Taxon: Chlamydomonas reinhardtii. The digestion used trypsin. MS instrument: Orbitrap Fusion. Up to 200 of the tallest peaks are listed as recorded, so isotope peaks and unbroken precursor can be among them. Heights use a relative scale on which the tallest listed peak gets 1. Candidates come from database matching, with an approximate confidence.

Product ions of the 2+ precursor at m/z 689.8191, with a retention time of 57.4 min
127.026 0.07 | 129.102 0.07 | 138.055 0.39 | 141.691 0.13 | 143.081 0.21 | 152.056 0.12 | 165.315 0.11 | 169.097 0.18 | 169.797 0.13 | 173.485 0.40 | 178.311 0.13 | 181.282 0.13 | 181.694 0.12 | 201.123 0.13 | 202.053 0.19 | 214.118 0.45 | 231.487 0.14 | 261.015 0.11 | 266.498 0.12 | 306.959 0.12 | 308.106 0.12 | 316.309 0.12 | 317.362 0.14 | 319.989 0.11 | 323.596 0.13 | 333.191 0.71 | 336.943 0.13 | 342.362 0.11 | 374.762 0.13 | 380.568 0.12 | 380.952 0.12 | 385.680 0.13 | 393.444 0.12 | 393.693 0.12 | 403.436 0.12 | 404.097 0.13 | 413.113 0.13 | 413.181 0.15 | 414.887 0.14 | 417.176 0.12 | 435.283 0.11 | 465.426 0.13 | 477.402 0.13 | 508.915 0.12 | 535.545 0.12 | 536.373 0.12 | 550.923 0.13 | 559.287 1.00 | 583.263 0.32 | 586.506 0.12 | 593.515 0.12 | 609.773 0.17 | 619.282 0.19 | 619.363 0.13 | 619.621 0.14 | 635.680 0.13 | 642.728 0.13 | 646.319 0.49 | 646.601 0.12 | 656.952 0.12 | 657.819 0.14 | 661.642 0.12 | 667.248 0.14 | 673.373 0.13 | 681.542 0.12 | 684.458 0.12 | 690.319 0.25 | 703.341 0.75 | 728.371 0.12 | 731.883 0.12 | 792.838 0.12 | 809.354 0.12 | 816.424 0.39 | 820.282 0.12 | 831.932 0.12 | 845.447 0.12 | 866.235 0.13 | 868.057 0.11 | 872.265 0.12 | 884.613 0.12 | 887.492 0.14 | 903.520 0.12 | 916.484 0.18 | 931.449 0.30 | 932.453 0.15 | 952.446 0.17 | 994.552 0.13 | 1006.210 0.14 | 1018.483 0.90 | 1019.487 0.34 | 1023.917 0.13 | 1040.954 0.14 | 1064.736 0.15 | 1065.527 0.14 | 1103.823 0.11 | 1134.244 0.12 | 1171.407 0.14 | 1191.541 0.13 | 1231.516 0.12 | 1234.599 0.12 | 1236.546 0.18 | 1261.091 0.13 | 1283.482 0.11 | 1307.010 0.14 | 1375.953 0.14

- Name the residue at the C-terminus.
  It is lysine (K).

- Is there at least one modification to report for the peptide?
  Modified: yes (oxidation on M4).

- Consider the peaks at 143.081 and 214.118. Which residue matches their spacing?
  The spacing of 71.037 matches alanine (A), whose residue mass is 71.037.

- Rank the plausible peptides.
  * AAAM(+15.99)SDLGSPEWK	confident

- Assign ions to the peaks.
  129.102: y1-18, 143.081: b2, 214.118: b3, 333.191: y2, 413.181: internal PEW, 559.287: y4, 583.263: y10^2, 609.773: y11-18^2, 646.319: y5, 657.819: precursor-64^2, 703.341: y6, 816.424: y7, 931.449: y8, 932.453: y8 M+1, 1018.483: y9, 1019.487: y9 M+1, 1236.546: y11

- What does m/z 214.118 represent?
  Assignment for m/z 214.118: b3, i.e. the first 3 residues (AAA), charge 1+.